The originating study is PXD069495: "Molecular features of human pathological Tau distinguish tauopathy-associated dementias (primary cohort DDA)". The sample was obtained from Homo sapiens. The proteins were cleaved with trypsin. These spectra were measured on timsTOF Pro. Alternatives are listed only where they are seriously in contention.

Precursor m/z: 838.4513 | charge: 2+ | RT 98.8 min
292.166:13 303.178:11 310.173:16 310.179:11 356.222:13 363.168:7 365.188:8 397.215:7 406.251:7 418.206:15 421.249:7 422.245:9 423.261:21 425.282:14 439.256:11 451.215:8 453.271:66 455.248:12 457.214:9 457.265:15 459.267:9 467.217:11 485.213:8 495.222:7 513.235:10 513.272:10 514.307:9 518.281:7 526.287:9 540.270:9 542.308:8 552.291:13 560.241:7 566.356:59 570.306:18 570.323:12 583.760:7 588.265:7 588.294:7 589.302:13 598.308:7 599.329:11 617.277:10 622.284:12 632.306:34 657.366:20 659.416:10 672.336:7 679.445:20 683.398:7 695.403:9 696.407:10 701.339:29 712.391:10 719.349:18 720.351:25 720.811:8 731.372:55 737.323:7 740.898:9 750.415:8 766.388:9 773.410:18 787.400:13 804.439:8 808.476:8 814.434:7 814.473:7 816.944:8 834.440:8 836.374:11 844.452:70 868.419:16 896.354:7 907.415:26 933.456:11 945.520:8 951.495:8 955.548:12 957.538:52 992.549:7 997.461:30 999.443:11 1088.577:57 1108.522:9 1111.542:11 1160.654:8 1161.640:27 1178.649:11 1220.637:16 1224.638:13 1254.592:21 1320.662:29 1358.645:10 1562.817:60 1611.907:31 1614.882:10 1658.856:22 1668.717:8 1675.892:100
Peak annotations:
303.18	y2 +QR
418.21	y3 +D
632.31	y5 +DV
731.37	y6 +V
844.45	y7 +L
957.54	y8 +L
1088.58	y9 +M
1320.66	y11 +TM
356.22	b3 +ELI
457.27	b4 +T
719.35	b6 +MM
945.52	b8 +LL
439.26	b4-H2O
570.31	b5-H2O
701.34	b6-H2O
814.43	b7-H2O
459.27	int LITM
Call: ELITMMLLVDVDQR
Estimated probability: 99%
Modified residues: none; Molecular formula: C72H126N18O23S2; Calculated monoisotopic mass: 1674.8685 Da; Mass error: +11.7 ppm; Matched intensity: 27%; Bonds covered: 9 of 13; Protein's organism: Homo sapiens; Neutral mass: 1674.888 Da; Residues whose order the peaks leave open: E1-I3, D10-V11, Q13-R14